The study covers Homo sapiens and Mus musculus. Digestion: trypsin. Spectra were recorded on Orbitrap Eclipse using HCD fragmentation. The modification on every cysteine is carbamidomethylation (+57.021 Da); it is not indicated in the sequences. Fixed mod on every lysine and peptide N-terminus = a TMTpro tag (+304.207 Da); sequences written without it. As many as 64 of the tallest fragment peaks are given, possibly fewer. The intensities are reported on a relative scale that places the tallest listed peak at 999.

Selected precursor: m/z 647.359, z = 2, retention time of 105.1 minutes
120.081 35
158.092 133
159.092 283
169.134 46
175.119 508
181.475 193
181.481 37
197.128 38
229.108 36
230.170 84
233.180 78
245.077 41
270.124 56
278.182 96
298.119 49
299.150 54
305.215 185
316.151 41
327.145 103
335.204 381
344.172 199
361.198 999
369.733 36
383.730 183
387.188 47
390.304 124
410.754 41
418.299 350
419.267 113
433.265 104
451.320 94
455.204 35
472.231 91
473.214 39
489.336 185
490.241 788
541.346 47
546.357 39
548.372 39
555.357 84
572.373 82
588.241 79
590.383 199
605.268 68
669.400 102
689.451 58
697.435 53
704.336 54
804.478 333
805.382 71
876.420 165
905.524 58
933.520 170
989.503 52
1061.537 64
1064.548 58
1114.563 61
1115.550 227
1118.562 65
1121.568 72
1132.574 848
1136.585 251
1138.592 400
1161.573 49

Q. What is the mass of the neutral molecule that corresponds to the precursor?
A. 1292.703 Da. Working: subtract the proton mass 1.00728 from the m/z, then multiply by 2.

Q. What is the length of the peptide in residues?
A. The peptide is 8 residues long.

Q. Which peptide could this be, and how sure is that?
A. LATVDEWR (prob. 0.99)

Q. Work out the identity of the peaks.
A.
175.12: y1
361.20: y2
490.24: y3
605.27: y4
704.34: y5
805.38: y6
876.42: y7
418.30: b1
489.34: b2
590.38: b3
689.45: b4
804.48: b5
933.52: b6
158.09: y1-NH3
344.17: y2-NH3
472.23: y3-H2O
473.21: y3-NH3
588.24: y4-NH3
572.37: b3-H2O
390.30: a1
905.52: a6
245.08: internal DE
316.15: internal TVD
387.19: internal ATVD
159.09: immonium W
305.22: tag ion

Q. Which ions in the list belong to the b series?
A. b1, b2, b3, b4, b5 and b6.

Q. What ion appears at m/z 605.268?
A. What appears at m/z 605.268 is y4, namely the last 4 residues (DEWR), charge 1+.